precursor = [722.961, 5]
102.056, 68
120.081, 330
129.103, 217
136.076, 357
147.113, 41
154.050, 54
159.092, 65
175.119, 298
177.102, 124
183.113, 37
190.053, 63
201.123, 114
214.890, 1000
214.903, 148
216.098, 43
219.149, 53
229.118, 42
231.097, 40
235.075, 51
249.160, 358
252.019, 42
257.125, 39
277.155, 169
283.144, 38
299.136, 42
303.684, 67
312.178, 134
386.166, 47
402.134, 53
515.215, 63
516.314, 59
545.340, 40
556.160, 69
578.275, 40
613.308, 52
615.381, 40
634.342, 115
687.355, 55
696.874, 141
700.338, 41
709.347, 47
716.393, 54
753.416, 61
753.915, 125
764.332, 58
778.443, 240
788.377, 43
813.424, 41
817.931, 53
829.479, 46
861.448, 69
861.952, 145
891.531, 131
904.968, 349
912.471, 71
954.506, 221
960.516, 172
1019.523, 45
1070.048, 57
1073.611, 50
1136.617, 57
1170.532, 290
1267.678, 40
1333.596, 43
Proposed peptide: SM[Oxidation]NKPLEQQVSTNTEVSSEIYQWVRDELKR (fairly high)
Modified residues: oxidation on M2; Explained intensity: 25%; Cleavages seen: 10 of 29; From protein: DNA-binding protein SATB1 (SATB1, Q01826); Protein positions: 356-385; Measured neutral mass: 3609.769 Da
Marked peaks: {"imm. Y": 136.076, "y14(2+)": 904.968, "y1": 175.119, "y15(2+)": 954.506, "y10(2+)": 696.874, "y13(2+)": 861.448, "imm. E": 102.056, "imm. W": 159.092, "y11(2+)": 753.416, "b6": 687.355, "y12(2+)": 817.931, "b2": 235.075, "internal EQQ": 386.166, "y4": 545.340}

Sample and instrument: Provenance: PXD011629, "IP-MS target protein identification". Antibody cross-linked to CNBr-activated Sepharose 4B, pull-down from membrane or nuclear extracts; target band excised from Coomassie-stained SDS-PAGE, in-gel digested; LC-MS/MS on Q Exactive or LTQ Orbitrap Velos. Proteins were digested with trypsin. The experiment used HCD for fragmentation.